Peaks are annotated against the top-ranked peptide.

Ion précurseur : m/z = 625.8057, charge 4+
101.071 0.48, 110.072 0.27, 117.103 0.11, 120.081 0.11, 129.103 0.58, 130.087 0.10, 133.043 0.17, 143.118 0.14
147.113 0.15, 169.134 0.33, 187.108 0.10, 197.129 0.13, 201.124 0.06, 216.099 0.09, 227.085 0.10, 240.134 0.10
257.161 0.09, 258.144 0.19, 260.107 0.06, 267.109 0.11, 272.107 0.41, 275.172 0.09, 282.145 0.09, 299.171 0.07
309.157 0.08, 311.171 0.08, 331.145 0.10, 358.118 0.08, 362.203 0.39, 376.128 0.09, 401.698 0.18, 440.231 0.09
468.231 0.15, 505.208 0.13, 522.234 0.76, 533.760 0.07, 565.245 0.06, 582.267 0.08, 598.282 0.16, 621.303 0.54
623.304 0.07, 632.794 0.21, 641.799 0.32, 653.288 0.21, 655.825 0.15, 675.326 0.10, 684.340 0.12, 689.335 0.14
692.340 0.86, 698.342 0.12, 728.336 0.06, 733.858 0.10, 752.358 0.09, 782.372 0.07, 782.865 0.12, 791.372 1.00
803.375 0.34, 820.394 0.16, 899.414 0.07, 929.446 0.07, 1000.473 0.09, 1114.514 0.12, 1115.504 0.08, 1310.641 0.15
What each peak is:
- Imm-Q, 101.07
- Imm-H, 110.07
- Imm-F, 120.08
- y1-H2O, 129.10
- y1-NH3, 130.09
- Imm-C(cam), 133.04
- y1, 147.11
- internal-PV-CO, 169.13
- internal-PV, 197.13
- internal-SL, 201.12
- internal-NT, 216.10
- y2-H2O, 257.16
- y2-NH3, 258.14
- internal-VC(+57.02), 260.11
- internal-HE, 267.11
- b2, 272.11
- y2, 275.17
- internal-VQA, 299.17
- internal-PVN, 311.17
- internal-AVC(+57.02), 331.15
- internal-C(+57.02)SQ-H2O, 358.12
- y3, 362.20
- internal-C(+57.02)SQ, 376.13
- y7-H2O++, 401.70
- a4, 440.23
- b4, 468.23
- y4-NH3, 505.21
- y4, 522.23
- b9++, 533.76
- b5-NH3, 565.25
- b5, 582.27
- b10++, 598.28
- y5, 621.30
- b11-H2O++, 632.79
- b11++, 641.80
- b12-H2O++, 689.34
- y6, 692.34
- b12++, 698.34
- b13++, 733.86
- b14-H2O++, 782.37
- b14-NH3++, 782.87
- b14++, 791.37
- y7-NH3, 803.38
- y7, 820.39
Best match: C(+39.99)KPVNTFVHESLADVQAVC(+57.02)SQK (75%)
Precursor neutral mass: 2499.194 Da

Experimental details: The study covers Escherichia coli and Homo sapiens. UV crosslinking of cells, OOPS interface enrichment of RNA-protein complexes, RNase release of proteins, tryptic digestion; nanoLC C18 50 cm, data-dependent top-20 HCD on Q Exactive (HEK293) or Orbitrap Lumos. Sample details: strain: HEK-293; material: cells; method: Q Exactive, data-dependent HCD, unlabeled. Digested with trypsin. The fragments were produced by HCD.